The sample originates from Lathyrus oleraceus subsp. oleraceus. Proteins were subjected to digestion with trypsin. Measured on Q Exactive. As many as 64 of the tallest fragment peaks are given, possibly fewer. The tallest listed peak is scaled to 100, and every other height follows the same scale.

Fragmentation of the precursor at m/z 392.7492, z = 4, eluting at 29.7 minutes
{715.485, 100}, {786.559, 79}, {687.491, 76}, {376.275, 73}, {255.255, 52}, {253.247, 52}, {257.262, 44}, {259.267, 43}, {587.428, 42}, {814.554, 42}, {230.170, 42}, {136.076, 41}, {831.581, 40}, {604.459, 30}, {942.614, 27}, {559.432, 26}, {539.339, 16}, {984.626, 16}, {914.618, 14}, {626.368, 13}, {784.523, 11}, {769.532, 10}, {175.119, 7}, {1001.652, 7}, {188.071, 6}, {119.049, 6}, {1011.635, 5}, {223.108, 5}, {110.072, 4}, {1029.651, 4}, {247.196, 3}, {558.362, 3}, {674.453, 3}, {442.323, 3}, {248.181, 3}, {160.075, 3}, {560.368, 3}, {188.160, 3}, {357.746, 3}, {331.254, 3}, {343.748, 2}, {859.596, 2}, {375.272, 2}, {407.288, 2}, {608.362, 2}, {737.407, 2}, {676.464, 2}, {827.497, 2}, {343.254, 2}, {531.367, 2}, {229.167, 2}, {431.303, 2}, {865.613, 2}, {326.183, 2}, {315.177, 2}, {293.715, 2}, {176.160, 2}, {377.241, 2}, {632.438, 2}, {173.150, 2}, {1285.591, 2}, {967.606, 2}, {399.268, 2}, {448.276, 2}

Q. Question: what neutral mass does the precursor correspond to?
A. That works out to 1566.968 Da: (m/z − 1.00728) × 4.

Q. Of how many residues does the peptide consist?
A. 7 amino acid residues.

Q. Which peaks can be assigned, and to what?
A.
| m/z | ion |
|---|---|
| 715.485 | b2 |
| 786.559 | a3 |
| 687.491 | a2 |
| 376.275 | y1 |
| 587.428 | b1 |
| 814.554 | b3 |
| 230.170 | tag ion |
| 136.076 | imm Y |
| 942.614 | b4 |
| 559.432 | a1 |
| 539.339 | y2 |
| 914.618 | a4 |
| 626.368 | y3 |
| 1001.652 | a5 |
| 1011.635 | b5-H2O |
| 1029.651 | b5 |
| 608.362 | y3-H2O |
| 737.407 | y4-NH3 |
| 399.268 | b3-NH3++ |

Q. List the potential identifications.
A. (+229.16)-K(+229.16)QVQSYK(+229.16) (99%)

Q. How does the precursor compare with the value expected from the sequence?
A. The expected m/z is 392.7498, making the error -1.6 ppm.

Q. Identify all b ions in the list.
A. b1, b2, b3, b4 and b5.